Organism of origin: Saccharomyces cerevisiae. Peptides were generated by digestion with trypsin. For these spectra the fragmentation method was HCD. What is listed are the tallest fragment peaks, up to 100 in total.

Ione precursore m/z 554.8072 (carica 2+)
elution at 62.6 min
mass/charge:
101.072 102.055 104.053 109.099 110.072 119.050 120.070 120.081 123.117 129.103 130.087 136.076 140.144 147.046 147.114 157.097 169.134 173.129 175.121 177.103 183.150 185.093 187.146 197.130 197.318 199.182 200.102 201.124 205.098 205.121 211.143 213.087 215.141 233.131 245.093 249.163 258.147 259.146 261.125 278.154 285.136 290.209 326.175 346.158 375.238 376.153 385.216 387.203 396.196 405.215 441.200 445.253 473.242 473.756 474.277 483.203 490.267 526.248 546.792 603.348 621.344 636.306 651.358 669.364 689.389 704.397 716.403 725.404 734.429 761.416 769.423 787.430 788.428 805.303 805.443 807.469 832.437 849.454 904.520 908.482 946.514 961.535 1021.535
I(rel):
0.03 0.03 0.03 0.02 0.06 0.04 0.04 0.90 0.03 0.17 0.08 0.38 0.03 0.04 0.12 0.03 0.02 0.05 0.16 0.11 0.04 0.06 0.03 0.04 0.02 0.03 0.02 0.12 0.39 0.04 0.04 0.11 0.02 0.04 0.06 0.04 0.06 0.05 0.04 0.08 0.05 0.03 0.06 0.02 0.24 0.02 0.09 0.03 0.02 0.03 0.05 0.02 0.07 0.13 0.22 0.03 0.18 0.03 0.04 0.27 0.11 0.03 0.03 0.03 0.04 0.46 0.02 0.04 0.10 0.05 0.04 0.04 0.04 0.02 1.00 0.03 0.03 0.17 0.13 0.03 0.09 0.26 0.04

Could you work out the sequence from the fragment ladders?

The neutral mass calculated from the precursor m/z 554.8072 and charge 2+ is 1107.600 Da.

y series, read from the C-terminus, starting from water plus a proton (19.018):
y1 175.121: +156.103 = R
y3 375.238: +200.117 = a gap that could be L/I + S, or T + V
y4 490.267: +115.029 = D
y5 603.348: +113.081 = L/I
y6 704.397: +101.049 = T
y7 805.443: +101.046 = T
y8 904.520: +99.077 = V
y9 961.535: +57.015 = G
From the last y ion to the whole peptide (MH+): 147.07 = F

b ladder, starting at 1.007 for a proton, read from the N-terminus:
b2 205.098: +204.091 = a gap that could be F + G
b4 405.215: +200.117 = a gap that could be L/I + S, or T + V

From these steps alone: FGVTTLD{200.117}R. I and L are not distinguished.

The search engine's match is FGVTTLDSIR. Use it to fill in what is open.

SI accounts for the 200.117 gap (calc. 200.116).
Calculated mass 1107.592 Da; observed 1107.600 Da.

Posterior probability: 99%
Peak identities:
m/z 120.081: immonium F
m/z 129.103: internal GV-CO
m/z 157.097: internal GV
m/z 173.129: internal VT-CO
m/z 175.121: y1
m/z 177.103: a2
m/z 187.146: internal TL-CO
m/z 197.130: internal TL-H2O
m/z 201.124: internal VT
m/z 205.098: b2
m/z 215.141: internal TL
m/z 258.147: internal GVT
m/z 375.238: y3
m/z 387.203: b4-H2O
m/z 405.215: b4
m/z 473.242: y4-NH3
m/z 490.267: y4
m/z 603.348: y5
m/z 704.397: y6
m/z 787.430: y7-H2O
m/z 788.428: y7-NH3
m/z 805.443: y7
m/z 904.520: y8
m/z 961.535: y9